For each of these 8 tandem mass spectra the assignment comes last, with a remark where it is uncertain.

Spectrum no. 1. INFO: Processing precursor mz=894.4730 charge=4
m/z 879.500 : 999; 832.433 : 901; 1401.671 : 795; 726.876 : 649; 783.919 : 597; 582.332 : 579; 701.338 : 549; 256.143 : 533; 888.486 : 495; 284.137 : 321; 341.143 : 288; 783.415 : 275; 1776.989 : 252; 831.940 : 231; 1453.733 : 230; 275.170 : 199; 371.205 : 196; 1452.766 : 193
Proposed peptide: AWLVHRQWFLDLPLPWLPGADTQGSNWIQK isolated at M+2 - 0.90
Elemental formula: C171H246N44O41
Ion assignments:
m/z 832.433: y7
m/z 1401.671: y13
m/z 726.876: b11^2
m/z 783.919: b12^2+i
m/z 701.338: y13^2
m/z 256.143: internal PW-28
m/z 888.486: b14^2
m/z 284.137: internal PW
m/z 341.143: internal PGAD
m/z 783.415: b12^2
m/z 831.940: b13^2
m/z 275.170: y2
m/z 371.205: b3

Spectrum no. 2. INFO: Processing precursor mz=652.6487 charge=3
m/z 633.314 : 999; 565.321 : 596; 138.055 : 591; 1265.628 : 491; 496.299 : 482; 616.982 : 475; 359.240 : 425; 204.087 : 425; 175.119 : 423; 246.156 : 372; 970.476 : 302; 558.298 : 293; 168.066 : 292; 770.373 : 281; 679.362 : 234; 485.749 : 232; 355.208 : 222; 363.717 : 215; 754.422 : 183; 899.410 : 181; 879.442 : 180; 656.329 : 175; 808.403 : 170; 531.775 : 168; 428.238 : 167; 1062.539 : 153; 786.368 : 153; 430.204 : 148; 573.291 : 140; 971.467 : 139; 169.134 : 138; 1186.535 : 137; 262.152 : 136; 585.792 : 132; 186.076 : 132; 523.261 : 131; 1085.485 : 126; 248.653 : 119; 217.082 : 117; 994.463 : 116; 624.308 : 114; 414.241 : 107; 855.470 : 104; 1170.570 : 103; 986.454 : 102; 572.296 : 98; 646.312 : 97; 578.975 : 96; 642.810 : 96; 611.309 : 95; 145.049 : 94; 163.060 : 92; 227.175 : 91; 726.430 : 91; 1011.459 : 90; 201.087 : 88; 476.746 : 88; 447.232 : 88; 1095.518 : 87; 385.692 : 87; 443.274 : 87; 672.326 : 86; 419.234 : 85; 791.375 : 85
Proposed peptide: no confident match

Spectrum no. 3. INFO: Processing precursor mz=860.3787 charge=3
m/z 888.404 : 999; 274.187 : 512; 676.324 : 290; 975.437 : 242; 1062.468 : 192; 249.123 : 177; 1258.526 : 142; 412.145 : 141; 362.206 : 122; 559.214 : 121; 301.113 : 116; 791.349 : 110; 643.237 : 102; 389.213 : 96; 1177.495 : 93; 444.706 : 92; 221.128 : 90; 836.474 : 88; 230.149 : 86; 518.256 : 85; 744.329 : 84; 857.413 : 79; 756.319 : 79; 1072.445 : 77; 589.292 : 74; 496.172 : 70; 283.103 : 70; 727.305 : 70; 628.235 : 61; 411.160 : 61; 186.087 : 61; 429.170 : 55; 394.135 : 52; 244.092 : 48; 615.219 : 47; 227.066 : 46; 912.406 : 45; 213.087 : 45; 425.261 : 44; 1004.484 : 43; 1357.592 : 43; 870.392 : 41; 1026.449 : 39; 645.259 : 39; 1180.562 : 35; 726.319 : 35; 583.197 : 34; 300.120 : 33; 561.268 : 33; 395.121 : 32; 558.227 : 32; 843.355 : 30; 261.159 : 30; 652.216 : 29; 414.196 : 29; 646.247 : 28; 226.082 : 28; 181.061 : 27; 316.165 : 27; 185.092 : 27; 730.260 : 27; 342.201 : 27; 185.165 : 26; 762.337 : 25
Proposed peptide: QDGQFSVLFTKC[Trioxidation]DSSPDSAEDVR - 0.50; or anything else - 0.50
Ion assignments:
m/z 888.404: y8
m/z 274.187: y2
m/z 676.324: y6
m/z 975.437: y9
m/z 1062.468: y10
m/z 249.123: internal FT
m/z 412.145: b4-17
m/z 362.206: internal LFT
m/z 559.214: b5-17
m/z 301.113: b3
m/z 791.349: y7
m/z 389.213: y3
m/z 1177.495: y11
m/z 444.706: y8^2
m/z 221.128: internal FT-28
m/z 230.149: internal TK
m/z 518.256: y4
m/z 744.329: b7-18
m/z 857.413: b8-18
m/z 589.292: y5
m/z 496.172: internal TKC[Trioxidation]D
m/z 283.103: b3-18
m/z 411.160: b4-18
m/z 186.087: internal GQ
m/z 429.170: b4
m/z 244.092: b2
m/z 227.066: b2-17
m/z 213.087: internal PD
m/z 1004.484: b9-18
m/z 870.392: y8-18
m/z 645.259: b6-18
m/z 300.120: internal SPD
m/z 395.121: internal KC[Trioxidation]D
m/z 558.227: b5-18
m/z 261.159: internal LF
m/z 646.247: b6-17
m/z 226.082: b2-18
m/z 185.092: internal SP
m/z 762.337: b7

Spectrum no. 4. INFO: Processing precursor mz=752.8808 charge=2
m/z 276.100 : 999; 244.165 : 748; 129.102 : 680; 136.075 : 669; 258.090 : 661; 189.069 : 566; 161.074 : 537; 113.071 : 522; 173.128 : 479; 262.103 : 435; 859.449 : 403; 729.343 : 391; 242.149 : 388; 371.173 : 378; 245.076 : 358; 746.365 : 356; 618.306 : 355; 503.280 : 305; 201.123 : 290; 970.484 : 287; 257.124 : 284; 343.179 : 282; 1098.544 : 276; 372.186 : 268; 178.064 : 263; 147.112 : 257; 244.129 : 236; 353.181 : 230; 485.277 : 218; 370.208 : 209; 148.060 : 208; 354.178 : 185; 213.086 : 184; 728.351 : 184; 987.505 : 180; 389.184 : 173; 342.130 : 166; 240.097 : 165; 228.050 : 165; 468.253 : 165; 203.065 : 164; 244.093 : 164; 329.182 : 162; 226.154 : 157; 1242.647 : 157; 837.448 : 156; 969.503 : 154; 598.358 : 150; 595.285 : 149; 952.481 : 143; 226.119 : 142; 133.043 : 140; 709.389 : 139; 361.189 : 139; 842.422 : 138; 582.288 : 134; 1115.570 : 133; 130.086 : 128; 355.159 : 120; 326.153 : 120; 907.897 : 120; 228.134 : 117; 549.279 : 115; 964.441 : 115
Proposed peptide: GMSLQQIQDKLNE isolated at M+1 - 0.99
Elemental formula: C62H106N18O23S
Ion assignments:
m/z 276.100: b3
m/z 258.090: b3-18
m/z 189.069: b2
m/z 161.074: a2
m/z 173.128: internal SL-28
m/z 262.103: y2
m/z 859.449: y7
m/z 729.343: y6-17
m/z 242.149: internal LQ
m/z 371.173: b4-18
m/z 245.076: y2-17
m/z 746.365: y6
m/z 618.306: y5
m/z 503.280: y4
m/z 201.123: internal SL
m/z 970.484: y8-17
m/z 257.124: internal QQ
m/z 1098.544: y9-17
m/z 372.186: internal QDK
m/z 244.129: internal DK
m/z 370.208: internal LQQ
m/z 148.060: y1
m/z 728.351: y6-18
m/z 987.505: y8
m/z 389.184: b4
m/z 244.093: y2-18
m/z 329.182: internal SLQ
m/z 1242.647: b11
m/z 969.503: y8-18
m/z 361.189: a4
m/z 842.422: y7-17
m/z 1115.570: y9
m/z 228.134: internal LN
m/z 549.279: y9-18^2

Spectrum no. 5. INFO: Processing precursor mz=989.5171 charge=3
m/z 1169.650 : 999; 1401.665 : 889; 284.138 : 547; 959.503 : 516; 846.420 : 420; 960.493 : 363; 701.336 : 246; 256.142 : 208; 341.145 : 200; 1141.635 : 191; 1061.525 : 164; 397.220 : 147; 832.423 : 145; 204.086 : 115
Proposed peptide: RQWFLDLPLPWLPGADTQGSNWIQK - 0.90
Elemental formula: C140H204N36O36
Error: +1.9 ppm
Specificity: one end was not made by the enzyme
Ion assignments:
m/z 1169.650: b9
m/z 1401.665: y13
m/z 284.138: internal PW
m/z 959.503: b7
m/z 846.420: b6
m/z 960.493: y8
m/z 701.336: y13^2
m/z 256.142: internal PW-28
m/z 341.145: internal PGAD
m/z 1061.525: y9
m/z 397.220: internal LPW
m/z 832.423: y7

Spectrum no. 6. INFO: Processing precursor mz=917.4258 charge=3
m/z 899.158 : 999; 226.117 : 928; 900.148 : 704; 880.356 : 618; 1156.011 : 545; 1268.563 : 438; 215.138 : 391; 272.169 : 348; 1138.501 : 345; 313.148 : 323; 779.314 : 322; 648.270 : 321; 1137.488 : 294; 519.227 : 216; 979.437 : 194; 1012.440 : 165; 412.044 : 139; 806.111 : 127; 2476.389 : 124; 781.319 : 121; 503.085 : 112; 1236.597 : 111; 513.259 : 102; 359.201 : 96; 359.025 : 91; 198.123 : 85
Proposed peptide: ITPQSSITEAELTGYGTVTMEC[Carbamidomethyl]SPR + a sodium ion in place of a proton (+21.982 Da) (site open) - 0.40; or anything else - 0.60
Ion assignments:
m/z 226.117: internal PQ
m/z 880.356: y7
m/z 1156.011: y21^2
m/z 1268.563: y23^2
m/z 215.138: b2
m/z 272.169: y2
m/z 1138.501: y10+i
m/z 313.148: internal PQS
m/z 779.314: y6
m/z 648.270: y5
m/z 1137.488: y10
m/z 519.227: y4
m/z 979.437: y8
m/z 1012.440: y18^2
m/z 359.201: y3
m/z 198.123: internal PQ-28

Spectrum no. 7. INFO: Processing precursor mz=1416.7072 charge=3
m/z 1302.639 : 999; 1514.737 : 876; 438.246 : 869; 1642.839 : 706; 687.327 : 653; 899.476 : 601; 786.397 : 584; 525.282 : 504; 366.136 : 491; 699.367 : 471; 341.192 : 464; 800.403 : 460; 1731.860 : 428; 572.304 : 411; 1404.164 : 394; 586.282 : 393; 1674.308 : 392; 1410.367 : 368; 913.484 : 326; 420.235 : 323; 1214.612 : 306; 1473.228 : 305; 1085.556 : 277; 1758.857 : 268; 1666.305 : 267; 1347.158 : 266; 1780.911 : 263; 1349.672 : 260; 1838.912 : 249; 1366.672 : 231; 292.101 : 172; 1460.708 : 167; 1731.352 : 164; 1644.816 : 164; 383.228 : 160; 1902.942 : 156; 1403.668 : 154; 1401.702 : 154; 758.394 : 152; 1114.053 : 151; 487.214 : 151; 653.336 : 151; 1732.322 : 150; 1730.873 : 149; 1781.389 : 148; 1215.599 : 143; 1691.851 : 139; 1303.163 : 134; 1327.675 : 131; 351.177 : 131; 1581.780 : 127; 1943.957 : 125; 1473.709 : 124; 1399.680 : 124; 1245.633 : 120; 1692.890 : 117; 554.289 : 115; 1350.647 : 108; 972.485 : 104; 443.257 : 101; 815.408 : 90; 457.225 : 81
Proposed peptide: TVGGKEDVIWELLN[Deamidated]HAQEHFGKDKPDNFQLFQSPHGK isolated at M+1 - 0.35; or TVGGKEDVIWELLNHAQ[Deamidated]EHFGKDKPDNFQLFQSPHGK isolated at M+1 - 0.30; or TVGGKEDVIWELLNHAQEHFGKDKPDNFQLFQSPHGK isolated at M+2 - 0.20; or anything else - 0.15
Taxon: Bos taurus
Ion assignments, assuming the first:
m/z 1302.639: y11
m/z 1514.737: y13
m/z 438.246: y4
m/z 1642.839: y14
m/z 687.327: b7
m/z 899.476: b9
m/z 786.397: b8
m/z 525.282: y5
m/z 341.192: y3
m/z 800.403: y7
m/z 1731.860: y29^2+i
m/z 572.304: b6
m/z 1404.164: y24^2
m/z 1410.367: p-18^3
m/z 913.484: y8
m/z 420.235: y4-18
m/z 1214.612: b11
m/z 1473.228: b26^2
m/z 1085.556: b10
m/z 1666.305: y28-17^2
m/z 1780.911: y30^2
m/z 1460.708: y25^2
m/z 1731.352: y29^2
m/z 1902.942: y32^2
m/z 1114.053: y19^2
m/z 653.336: y6
m/z 1303.163: b23^2
m/z 1327.675: b12
m/z 1581.780: y27^2
m/z 1399.680: y12-18
m/z 1245.633: b22^2
m/z 1692.890: b15
m/z 554.289: b6-18
m/z 443.257: b5
m/z 457.225: internal EDVI

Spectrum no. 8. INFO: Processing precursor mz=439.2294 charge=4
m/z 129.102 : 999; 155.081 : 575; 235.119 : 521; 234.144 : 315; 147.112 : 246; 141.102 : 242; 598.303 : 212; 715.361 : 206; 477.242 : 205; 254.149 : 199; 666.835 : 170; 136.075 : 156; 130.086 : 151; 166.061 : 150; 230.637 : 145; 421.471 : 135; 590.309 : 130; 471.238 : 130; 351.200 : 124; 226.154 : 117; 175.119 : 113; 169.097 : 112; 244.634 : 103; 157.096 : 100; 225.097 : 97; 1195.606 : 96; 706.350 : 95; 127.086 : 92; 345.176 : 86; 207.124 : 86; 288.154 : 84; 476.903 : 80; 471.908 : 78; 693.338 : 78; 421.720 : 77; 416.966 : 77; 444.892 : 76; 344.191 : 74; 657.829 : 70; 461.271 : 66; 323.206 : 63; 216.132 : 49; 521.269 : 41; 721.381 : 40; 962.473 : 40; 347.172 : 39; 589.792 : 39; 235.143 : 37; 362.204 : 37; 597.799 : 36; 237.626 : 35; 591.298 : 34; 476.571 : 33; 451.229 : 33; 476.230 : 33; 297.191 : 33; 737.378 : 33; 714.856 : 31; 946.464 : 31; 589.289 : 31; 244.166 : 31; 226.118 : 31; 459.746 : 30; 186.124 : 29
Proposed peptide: APGVPHSNTRP[Oxidation]YVQSK - 0.45; or APGVPH[Oxidation]SNTRPYVQSK - 0.20; or anything else - 0.35
Ion assignments, assuming the first:
m/z 129.102: y1-18
m/z 234.144: y2
m/z 147.112: y1
m/z 141.102: a2
m/z 598.303: y10^2
m/z 715.361: y12^2
m/z 477.242: y12^3
m/z 254.149: internal PGV
m/z 666.835: y11^2
m/z 136.075: Y immonium
m/z 130.086: y1-17
m/z 421.471: y15^4
m/z 351.200: internal PGVP
m/z 169.097: b2
m/z 1195.606: y10
m/z 706.350: y12-18^2
m/z 345.176: y3-17
m/z 693.338: internal PHSNTR
m/z 421.720: y15^4+i
m/z 444.892: y11^3
m/z 344.191: y3-18
m/z 657.829: y11-18^2
m/z 461.271: y4
m/z 216.132: y2-18
m/z 589.792: y10-17^2
m/z 362.204: y3
m/z 737.378: y6
m/z 226.118: b3

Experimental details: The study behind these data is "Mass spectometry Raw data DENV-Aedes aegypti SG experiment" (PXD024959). The study covers Aedes aegypti and Dengue virus. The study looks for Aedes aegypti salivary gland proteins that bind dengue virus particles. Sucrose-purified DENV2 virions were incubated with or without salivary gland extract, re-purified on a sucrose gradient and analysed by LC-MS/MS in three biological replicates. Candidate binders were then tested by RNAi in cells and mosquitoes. DENV2 virions grown in C6/36 cells, sucrose-gradient purified, incubated 1 h at 30 °C with or without salivary gland extract, re-purified, heat inactivated, precipitated, trypsin digested; LC-MS/MS on Orbitrap; Mascot/Scaffold search. Digestion of the proteins employed trypsin.